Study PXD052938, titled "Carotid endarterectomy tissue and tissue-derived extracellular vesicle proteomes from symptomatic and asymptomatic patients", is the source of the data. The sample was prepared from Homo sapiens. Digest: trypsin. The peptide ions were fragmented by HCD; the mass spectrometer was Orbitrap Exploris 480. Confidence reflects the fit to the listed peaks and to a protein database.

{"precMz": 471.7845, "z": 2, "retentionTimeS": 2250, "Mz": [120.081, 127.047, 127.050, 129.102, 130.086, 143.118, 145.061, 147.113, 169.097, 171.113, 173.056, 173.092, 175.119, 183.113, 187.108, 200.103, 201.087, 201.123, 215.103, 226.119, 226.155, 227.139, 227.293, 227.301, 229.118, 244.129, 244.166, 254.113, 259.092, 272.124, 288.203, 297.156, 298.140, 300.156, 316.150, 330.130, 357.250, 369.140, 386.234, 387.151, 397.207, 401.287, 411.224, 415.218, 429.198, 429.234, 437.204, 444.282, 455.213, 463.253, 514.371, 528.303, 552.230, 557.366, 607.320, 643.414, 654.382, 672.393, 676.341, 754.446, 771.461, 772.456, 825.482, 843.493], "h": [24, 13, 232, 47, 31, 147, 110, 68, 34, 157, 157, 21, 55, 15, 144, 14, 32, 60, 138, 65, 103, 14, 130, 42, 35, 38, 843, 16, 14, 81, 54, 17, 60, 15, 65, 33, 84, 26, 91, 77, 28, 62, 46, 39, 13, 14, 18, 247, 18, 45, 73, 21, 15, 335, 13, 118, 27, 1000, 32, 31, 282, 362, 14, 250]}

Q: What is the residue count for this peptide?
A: The peptide has 8 residues.

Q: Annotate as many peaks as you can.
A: 175.119 [y1], 288.203 [y2], 401.287 [y3], 514.371 [y4], 643.414 [y5], 772.456 [y6], 843.493 [y7], 171.113 [b2], 300.156 [b3], 429.198 [b4], 754.446 [y6-H2O], 825.482 [y7-H2O], 143.118 [a2], 330.130 [internal AEE]

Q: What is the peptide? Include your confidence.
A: VAEELILR (near certain)
Probable co-eluting peptide: GDVDISLPK (2+), giving 147.113 [y1], 173.056 [b2], 244.166 [y2], 272.124 [b3], 357.250 [y3], 387.151 [b4], 444.282 [y4], 557.366 [y5], 672.393 [y6], 771.461 [y7]